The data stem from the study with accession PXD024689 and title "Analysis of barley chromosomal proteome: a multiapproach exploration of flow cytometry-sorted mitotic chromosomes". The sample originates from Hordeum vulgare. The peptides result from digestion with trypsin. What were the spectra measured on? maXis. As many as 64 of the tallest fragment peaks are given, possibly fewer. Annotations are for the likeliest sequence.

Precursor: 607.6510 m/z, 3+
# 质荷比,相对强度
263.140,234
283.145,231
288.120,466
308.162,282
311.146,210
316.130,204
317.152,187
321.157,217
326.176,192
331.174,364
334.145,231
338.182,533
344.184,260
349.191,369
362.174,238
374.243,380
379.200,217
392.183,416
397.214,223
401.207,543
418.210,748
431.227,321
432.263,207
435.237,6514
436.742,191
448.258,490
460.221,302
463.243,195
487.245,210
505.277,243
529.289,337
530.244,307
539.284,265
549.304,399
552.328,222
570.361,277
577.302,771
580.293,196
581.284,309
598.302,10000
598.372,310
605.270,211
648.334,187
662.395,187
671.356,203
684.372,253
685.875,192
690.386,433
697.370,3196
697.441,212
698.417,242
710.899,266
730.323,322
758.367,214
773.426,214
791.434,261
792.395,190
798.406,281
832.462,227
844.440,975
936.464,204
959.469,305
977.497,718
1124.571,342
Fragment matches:
338.18 → y(2)
435.24 → y(3)
598.30 → y(4)
697.37 → y(5)
844.44 → y(6)
959.47 → y(7)
349.19 → b(3)
448.26 → b(4)
577.30 → b(5)
690.39 → b(6)
791.43 → b(7)
977.50 → b(9)
1124.57 → b(10)
321.16 → y(2)-NH3
418.21 → y(3)-NH3
580.29 → y(4)-H2O
431.23 → b(4)-NH3
773.43 → b(7)-H2O
549.30 → a(5)
662.40 → a(6)
263.14 → internal YV
288.12 → internal TAD
344.18 → internal ELT
362.17 → internal DFV
392.18 → internal YVE
401.21 → internal LTAD
Candidate sequences:
  GKYVELTADFVYPYR (0.99)
Modified residues: none
Chemical formula: C87H125N19O24
Theoretical neutral mass: 1819.9145 Da
Cleavages seen: 11 of 14
Observed mass: 1819.931 Da